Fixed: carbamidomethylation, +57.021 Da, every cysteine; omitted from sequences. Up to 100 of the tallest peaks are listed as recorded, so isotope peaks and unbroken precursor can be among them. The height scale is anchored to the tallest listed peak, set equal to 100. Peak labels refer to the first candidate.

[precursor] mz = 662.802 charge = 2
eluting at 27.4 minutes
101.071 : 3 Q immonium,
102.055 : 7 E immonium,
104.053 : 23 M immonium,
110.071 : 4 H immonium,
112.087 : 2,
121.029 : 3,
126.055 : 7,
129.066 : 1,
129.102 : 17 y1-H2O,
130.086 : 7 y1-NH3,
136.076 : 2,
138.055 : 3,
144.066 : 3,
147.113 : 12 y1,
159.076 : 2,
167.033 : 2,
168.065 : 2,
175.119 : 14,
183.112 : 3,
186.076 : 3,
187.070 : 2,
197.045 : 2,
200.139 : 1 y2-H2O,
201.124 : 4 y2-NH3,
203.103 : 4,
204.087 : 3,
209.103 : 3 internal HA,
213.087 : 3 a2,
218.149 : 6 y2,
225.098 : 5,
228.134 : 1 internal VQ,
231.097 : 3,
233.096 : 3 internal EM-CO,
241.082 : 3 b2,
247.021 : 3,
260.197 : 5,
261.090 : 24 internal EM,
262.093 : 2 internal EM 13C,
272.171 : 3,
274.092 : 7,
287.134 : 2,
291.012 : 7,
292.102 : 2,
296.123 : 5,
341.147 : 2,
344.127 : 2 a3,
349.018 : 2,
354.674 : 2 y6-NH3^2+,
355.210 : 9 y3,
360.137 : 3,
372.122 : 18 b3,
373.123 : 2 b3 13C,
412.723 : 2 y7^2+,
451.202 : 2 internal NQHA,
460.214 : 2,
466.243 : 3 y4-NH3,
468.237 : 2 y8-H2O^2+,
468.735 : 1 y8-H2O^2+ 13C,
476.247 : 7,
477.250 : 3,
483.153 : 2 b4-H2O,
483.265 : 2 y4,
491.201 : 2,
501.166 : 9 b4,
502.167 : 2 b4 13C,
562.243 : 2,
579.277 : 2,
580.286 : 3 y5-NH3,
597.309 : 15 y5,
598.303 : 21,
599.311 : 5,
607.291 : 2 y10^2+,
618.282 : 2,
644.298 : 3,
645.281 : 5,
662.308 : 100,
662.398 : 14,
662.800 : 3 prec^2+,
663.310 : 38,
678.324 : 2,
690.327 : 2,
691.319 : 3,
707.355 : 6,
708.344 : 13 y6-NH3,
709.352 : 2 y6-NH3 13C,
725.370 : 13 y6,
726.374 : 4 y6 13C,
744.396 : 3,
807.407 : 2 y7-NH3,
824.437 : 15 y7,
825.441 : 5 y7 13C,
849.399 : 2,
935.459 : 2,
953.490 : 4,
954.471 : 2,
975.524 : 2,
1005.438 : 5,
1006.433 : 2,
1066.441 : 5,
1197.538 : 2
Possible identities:
  (pyro)-QEMEVQNQHAK - 99%
Formula: C54H85N17O20S
Theoretical neutral mass: 1323.5877 Da
Bonds covered: 10 of 10
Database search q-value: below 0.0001
From protein: Nibrin (NBN, O60934)
Order not fixed by the main ion series: none
Probable second peptide in the scan: KSNFSNSADDIK, 2+, precursor 663.32. Ions: 260.20 y2, 678.32 b6, 849.40 y8, 1066.44 b10, 1197.54 y11

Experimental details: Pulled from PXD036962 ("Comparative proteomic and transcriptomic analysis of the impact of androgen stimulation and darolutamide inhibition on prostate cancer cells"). Material from Homo sapiens was analysed. The protease used was trypsin. Note that the data were acquired on Q Exactive Plus with HCD fragmentation.